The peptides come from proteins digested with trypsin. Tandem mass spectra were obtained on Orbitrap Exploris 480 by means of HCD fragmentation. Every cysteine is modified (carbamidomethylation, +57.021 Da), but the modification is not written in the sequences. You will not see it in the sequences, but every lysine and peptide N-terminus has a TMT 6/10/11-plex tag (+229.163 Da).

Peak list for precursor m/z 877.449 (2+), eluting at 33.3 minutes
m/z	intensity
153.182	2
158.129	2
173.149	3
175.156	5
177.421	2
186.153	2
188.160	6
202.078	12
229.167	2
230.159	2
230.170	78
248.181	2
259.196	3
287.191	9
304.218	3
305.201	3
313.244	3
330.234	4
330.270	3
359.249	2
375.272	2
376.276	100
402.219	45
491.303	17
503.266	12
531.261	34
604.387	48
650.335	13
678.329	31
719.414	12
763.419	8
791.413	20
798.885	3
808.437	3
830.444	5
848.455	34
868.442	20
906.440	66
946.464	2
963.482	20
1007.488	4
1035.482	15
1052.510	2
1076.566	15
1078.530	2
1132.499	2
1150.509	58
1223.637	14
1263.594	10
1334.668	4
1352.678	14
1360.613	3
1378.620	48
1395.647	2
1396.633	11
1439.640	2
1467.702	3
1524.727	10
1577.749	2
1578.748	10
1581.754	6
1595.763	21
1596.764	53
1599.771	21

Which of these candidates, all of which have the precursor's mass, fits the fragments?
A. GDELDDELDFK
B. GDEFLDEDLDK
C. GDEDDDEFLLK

GDEFLDEDLDK, candidate B. Totals of matched b and y ions: 8 for A, 20 for B and 8 for C.

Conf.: 0.99
Explained peaks: 376.276 y1, 230.170 whole tag, 906.440 b6, 1150.509 b8, 1378.620 b10, 604.387 y3, 402.219 b2, 531.261 b3, 848.455 y5, 678.329 b4, 791.413 b5, 868.442 p-18^2, 963.482 y6, 491.303 y2, 1076.566 y7, 1035.482 b7, 1352.678 y9, 1223.637 y8, 650.335 a4, 719.414 y4, 503.266 a3, 1263.594 b9, 287.191 b1, 763.419 a5, 830.444 y5-18, 1334.668 y9-18, 1007.488 a7, 1467.702 y10, 259.196 a1, 1360.613 b10-18, 1132.499 b8-18, 946.464 y6-17, 359.249 y1-17